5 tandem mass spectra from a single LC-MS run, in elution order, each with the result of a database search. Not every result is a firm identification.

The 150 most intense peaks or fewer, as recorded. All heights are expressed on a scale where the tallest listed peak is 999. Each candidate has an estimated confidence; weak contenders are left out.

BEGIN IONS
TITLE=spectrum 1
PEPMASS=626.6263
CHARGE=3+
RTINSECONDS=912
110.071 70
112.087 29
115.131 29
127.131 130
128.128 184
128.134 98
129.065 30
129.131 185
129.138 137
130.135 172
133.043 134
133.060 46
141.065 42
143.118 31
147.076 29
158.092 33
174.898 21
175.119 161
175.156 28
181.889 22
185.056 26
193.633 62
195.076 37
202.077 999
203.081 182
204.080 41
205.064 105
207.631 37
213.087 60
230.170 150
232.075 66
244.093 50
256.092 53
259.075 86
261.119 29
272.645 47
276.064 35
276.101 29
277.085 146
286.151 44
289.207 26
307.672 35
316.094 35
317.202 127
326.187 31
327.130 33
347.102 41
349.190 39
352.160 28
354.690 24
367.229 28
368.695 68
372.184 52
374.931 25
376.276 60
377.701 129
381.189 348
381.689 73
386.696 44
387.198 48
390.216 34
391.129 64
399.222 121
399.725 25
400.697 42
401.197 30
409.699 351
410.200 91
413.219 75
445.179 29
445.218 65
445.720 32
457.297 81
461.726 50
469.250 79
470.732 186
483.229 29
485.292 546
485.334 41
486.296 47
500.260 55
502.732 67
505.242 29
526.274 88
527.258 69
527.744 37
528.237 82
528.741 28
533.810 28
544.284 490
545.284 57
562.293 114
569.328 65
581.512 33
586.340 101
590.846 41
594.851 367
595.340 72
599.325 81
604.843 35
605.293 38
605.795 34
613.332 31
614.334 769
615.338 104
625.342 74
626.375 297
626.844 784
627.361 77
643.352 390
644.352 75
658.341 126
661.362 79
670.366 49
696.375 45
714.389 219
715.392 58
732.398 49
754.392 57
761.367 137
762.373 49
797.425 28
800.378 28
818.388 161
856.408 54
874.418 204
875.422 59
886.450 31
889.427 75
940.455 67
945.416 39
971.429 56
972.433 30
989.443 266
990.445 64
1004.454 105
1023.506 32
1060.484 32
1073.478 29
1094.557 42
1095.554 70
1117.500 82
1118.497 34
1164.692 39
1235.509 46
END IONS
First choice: no confident match
Precursor neutral mass: 1876.857 Da

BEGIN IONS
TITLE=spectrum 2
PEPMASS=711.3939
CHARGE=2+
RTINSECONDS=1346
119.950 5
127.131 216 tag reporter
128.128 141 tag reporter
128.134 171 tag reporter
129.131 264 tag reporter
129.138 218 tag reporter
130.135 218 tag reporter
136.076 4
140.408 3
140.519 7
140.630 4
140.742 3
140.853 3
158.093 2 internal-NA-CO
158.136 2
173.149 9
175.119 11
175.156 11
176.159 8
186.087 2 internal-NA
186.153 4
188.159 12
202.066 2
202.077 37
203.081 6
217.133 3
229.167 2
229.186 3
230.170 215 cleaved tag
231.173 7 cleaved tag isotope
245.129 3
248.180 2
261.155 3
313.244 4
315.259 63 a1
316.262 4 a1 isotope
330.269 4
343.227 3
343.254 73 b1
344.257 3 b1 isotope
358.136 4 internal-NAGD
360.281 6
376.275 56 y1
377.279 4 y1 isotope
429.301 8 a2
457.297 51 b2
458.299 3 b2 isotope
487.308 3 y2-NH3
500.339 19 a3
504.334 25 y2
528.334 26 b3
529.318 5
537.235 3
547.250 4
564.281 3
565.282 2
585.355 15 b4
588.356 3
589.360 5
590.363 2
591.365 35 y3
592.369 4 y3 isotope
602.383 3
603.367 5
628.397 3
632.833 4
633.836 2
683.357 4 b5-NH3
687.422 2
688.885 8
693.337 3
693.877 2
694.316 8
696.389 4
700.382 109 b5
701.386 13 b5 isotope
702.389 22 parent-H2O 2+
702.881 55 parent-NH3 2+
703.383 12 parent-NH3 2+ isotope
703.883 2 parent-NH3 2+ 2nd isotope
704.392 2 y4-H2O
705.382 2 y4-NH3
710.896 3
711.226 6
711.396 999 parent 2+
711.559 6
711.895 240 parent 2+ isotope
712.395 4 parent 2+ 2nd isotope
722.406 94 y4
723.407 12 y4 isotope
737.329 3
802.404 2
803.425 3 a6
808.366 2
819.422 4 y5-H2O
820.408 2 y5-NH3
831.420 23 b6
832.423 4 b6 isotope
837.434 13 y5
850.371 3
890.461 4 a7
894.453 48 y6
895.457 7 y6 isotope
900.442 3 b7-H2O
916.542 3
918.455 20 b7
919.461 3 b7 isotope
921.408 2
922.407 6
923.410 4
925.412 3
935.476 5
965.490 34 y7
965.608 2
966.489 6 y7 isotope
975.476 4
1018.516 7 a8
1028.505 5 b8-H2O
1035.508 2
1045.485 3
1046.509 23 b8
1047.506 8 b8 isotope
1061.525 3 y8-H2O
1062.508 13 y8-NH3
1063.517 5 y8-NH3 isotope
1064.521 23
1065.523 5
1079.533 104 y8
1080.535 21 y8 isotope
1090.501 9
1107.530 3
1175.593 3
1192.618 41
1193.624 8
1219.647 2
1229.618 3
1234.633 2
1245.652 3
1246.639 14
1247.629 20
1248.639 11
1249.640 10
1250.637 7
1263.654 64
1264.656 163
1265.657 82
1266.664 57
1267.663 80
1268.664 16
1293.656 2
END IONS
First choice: (tmt)-INAGDMSQK(tmt)
ID confidence: 0.99
Calculated mass: 1420.7750 Da | Precursor neutral mass: 1420.773 Da | Termini: one end was not made by the enzyme

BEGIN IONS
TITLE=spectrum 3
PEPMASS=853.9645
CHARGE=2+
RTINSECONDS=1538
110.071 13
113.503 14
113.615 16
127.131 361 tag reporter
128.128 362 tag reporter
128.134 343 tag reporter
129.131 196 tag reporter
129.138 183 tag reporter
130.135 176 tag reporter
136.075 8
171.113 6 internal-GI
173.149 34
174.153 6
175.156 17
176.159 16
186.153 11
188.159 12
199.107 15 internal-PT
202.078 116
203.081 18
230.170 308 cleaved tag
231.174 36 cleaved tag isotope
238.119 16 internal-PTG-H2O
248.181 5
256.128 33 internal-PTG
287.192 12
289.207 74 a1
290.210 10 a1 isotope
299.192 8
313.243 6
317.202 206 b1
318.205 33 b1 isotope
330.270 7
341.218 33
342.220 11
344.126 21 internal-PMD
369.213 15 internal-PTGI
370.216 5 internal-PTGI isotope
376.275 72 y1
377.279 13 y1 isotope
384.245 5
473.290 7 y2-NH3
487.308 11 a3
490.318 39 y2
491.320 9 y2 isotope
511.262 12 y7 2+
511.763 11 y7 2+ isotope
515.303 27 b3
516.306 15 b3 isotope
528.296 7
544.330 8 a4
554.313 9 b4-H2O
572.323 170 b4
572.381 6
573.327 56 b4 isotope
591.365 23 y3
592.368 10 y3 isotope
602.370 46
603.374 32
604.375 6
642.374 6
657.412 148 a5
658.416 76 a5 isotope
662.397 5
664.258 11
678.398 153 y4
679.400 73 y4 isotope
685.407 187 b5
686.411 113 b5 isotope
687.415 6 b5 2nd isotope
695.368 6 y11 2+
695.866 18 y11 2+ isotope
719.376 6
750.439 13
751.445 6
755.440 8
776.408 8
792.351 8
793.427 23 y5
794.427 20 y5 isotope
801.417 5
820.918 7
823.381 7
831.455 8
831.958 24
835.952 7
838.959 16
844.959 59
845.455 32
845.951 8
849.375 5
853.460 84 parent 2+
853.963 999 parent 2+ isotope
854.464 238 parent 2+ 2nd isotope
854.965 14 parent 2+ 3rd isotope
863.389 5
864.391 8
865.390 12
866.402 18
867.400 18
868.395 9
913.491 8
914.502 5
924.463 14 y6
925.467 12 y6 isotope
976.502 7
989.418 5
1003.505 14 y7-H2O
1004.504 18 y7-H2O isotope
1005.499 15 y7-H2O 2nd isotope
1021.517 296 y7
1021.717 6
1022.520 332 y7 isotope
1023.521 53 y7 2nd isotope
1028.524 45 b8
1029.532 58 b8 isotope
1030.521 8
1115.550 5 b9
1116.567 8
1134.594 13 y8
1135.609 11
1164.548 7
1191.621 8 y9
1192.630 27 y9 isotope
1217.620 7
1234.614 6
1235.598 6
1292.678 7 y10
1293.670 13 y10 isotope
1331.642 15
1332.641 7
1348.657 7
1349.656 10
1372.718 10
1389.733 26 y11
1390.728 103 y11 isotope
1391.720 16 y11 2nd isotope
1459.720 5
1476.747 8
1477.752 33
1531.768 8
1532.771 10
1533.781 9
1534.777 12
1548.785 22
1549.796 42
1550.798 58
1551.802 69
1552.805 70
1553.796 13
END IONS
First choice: (tmt)-SPTGIPMDSTNK(tmt) as its M+1 isotope
ID confidence: 0.99
Calculated mass: 1704.9122 Da | Precursor neutral mass: 1705.914 Da (M+1 peak)

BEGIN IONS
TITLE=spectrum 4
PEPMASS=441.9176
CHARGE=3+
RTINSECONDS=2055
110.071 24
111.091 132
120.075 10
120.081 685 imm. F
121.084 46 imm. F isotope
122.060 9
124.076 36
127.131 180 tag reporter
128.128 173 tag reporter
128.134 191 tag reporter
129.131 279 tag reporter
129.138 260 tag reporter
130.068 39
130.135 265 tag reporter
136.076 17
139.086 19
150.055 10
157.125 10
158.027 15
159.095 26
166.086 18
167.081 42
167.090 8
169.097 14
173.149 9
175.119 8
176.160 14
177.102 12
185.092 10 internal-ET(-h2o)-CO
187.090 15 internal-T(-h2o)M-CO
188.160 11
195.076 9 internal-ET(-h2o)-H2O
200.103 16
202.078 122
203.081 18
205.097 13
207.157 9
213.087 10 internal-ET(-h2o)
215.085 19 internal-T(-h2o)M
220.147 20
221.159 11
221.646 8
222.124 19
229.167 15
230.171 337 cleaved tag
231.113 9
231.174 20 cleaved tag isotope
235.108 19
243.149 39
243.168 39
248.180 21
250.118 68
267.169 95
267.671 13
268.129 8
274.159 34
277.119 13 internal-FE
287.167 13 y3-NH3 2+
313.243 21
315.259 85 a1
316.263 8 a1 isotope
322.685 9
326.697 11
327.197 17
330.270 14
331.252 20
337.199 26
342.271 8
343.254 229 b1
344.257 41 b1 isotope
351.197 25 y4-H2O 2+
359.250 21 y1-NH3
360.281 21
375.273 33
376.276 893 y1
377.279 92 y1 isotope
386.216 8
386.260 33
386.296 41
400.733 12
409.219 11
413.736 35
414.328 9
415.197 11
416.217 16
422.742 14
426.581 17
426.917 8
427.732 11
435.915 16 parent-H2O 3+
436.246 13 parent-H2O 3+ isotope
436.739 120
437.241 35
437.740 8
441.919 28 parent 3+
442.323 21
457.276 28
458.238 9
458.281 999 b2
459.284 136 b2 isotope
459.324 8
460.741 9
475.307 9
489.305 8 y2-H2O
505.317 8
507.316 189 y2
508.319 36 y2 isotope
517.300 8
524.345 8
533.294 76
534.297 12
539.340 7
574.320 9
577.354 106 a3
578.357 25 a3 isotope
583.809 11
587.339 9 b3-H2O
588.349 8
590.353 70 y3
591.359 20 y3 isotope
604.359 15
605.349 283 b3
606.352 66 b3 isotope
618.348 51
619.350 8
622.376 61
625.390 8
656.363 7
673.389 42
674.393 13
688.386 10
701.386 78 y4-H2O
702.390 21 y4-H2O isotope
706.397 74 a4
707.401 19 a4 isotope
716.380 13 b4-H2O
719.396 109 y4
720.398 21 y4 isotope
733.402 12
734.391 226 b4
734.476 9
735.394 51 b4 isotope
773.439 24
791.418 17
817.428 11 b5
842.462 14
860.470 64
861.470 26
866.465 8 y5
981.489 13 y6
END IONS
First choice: (tmt)-IDFET(-h2o)MK(tmt)
ID confidence: 0.90
Calculated mass: 1322.7310 Da | Precursor neutral mass: 1322.731 Da

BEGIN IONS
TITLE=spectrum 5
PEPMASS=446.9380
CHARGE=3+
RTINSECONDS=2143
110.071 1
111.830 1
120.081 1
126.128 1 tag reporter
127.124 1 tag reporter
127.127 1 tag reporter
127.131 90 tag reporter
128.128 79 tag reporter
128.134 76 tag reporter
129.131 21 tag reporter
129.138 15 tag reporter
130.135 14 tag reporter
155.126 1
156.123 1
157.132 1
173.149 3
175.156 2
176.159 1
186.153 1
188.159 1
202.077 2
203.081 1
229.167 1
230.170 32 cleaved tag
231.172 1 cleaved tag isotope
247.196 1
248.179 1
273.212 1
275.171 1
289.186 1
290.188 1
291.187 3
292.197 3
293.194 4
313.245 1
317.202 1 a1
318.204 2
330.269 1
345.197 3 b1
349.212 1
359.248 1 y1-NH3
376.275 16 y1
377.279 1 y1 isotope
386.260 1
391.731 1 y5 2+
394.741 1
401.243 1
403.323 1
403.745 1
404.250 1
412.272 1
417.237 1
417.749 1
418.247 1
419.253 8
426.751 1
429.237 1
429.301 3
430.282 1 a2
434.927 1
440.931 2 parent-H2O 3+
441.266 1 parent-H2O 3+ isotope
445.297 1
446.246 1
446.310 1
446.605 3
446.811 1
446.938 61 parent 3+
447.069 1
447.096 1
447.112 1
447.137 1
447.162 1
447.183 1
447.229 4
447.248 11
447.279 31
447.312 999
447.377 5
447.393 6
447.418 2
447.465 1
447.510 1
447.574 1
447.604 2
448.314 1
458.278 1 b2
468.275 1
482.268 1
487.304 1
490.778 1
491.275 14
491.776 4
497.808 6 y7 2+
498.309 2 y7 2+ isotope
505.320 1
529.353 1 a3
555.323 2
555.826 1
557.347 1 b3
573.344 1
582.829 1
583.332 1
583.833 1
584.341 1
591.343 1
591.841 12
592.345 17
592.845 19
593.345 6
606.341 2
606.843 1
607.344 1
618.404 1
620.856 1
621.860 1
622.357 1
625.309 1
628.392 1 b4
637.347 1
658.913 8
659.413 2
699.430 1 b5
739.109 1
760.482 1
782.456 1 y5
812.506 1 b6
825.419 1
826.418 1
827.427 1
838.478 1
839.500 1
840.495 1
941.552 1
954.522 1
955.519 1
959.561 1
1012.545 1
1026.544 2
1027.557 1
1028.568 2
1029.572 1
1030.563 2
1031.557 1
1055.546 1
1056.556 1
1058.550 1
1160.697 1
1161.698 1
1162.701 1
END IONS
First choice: (tmt)-DLVAALEK(tmt) and a sodium ion in place of a proton (+21.982 Da), position not fixed by the fragments
ID confidence: 0.90
Precursor neutral mass: 1337.792 Da

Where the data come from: Derived from Chryseobacterium sp. P567. Sample conditions: strain: WX1; material: cells; time: 24 h; medium: doxycycline degradation medium. The peptides come from proteins digested with trypsin. Fragmentation was carried out by HCD, with Orbitrap Exploris 480 as the instrument.